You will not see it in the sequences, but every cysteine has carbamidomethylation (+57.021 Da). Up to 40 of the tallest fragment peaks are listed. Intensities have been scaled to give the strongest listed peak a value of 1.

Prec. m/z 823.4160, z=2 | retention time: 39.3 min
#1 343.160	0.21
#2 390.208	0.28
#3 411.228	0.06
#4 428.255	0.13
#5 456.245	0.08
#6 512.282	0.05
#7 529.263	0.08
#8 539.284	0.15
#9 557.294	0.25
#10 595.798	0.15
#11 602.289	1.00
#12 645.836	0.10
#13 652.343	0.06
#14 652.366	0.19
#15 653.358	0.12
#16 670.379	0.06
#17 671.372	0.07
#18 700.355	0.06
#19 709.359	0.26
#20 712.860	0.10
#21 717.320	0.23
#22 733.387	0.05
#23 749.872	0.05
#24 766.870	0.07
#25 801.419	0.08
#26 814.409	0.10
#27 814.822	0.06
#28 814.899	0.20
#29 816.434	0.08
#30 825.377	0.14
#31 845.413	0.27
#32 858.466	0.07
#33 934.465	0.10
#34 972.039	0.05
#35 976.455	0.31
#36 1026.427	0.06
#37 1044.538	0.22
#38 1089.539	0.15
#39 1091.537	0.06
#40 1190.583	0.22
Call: IDNITLMKDPDTNR, probability 99%
Molecular formula: C68H116N20O25S
Calculated monoisotopic mass: 1644.8141 Da
Share of listed intensity explained: 78%
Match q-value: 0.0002
Residues the ladder does not order: P10-D11, T12-R14
Fragment matches: 390.208 is y3; 602.289 is y5; 717.320 is y6; 845.413 is y7; 976.455 is y8; 1089.539 is y9; 1190.583 is y10; 595.798 is y10^2; 652.343 is y11^2; 709.359 is y12^2; 766.870 is y13^2; 343.160 is b3; 456.245 is b4; 557.294 is b5; 670.379 is b6; 801.419 is b7; 1044.538 is b9; 700.355 is y12-18^2; 539.284 is b5-18; 652.366 is b6-18; 653.358 is b6-17; 814.409 is parent-18^2; 814.899 is parent-17^2

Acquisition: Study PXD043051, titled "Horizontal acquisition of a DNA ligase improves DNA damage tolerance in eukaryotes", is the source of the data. Material from Adineta vaga was analysed. Cleavage enzyme: trypsin. The data come from timsTOF Pro.